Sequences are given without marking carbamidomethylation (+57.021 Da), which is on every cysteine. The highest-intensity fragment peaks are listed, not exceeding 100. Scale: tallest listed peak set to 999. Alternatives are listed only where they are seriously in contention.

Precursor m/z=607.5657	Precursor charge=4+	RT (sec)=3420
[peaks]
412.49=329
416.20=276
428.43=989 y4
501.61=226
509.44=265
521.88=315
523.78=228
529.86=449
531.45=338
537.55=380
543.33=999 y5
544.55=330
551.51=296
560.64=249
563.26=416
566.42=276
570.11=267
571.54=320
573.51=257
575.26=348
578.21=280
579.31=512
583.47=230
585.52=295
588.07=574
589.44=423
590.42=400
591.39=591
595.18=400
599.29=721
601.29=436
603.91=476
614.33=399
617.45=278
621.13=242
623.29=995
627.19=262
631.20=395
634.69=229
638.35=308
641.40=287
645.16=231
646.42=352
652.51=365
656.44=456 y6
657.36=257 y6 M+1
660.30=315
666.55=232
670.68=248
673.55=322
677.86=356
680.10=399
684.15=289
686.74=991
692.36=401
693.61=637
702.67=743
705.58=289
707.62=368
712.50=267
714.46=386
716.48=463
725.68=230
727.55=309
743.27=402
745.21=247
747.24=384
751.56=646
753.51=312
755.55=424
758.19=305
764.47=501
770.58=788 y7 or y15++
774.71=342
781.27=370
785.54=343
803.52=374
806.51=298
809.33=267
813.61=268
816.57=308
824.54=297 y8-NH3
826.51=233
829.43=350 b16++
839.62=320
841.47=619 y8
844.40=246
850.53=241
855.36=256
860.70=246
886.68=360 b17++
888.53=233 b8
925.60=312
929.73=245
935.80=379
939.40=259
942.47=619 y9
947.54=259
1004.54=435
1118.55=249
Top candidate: DARKACADATLAQITANIDPVGR
P(correct): 0.99
Calculated mass: 2426.2336 Da; Matched intensity: 16%; Source protein: Guanine nucleotide-binding protein G(I)/G(S)/G(T) subunit beta-1 (GNB1, A0ABM5EKQ1); Residues: 20-42; Taxon: Pogona vitticeps; Measured neutral mass: 2426.234 Da

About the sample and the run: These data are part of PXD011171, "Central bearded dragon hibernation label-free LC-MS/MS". organism=Pogona vitticeps. Proteins were digested with trypsin. Mass spectrometer: Orbitrap Fusion Lumos. Fragment tolerance: 0.5 m/z.